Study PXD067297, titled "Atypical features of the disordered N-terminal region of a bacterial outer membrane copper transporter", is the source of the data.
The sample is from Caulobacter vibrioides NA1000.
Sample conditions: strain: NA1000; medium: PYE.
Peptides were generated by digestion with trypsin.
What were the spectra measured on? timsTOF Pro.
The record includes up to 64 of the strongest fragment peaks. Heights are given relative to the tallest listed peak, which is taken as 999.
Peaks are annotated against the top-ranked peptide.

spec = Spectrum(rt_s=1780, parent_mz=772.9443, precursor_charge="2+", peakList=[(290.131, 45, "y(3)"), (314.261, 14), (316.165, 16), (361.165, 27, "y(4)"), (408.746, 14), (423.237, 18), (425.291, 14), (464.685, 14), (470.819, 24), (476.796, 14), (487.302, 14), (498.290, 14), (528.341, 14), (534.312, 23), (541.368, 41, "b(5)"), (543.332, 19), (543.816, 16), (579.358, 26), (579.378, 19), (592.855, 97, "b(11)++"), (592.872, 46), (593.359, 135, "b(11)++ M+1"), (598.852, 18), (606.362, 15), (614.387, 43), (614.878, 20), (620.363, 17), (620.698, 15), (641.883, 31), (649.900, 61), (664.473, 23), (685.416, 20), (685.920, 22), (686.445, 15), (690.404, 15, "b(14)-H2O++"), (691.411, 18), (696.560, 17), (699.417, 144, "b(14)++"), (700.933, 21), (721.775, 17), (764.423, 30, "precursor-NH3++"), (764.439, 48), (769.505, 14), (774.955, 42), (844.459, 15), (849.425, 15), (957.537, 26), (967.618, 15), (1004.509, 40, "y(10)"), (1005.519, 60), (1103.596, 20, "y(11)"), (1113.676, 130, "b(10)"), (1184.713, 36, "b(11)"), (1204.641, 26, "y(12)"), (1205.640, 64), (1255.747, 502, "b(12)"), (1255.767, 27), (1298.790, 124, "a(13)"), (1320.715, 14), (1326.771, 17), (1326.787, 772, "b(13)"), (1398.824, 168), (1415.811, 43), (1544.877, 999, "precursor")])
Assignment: KVITVRPTAFAAAAE
Confidence in the match: almost certain, 99%
Next best: none found
Mods: none
Elemental formula: C70H117N19O20
Monoisotopic mass: 1543.8722 Da
Precursor mass error: +1.2 ppm
Share of listed intensity explained: 72%
Cleavages seen: 8 of 14
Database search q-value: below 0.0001
Source protein: Electron transfer flavoprotein subunit alpha (CCNA_00763, A0A0H3C7R1)
Protein's organism: Caulobacter vibrioides
Observed mass: 1543.874 Da
Termini: one end was not made by the enzyme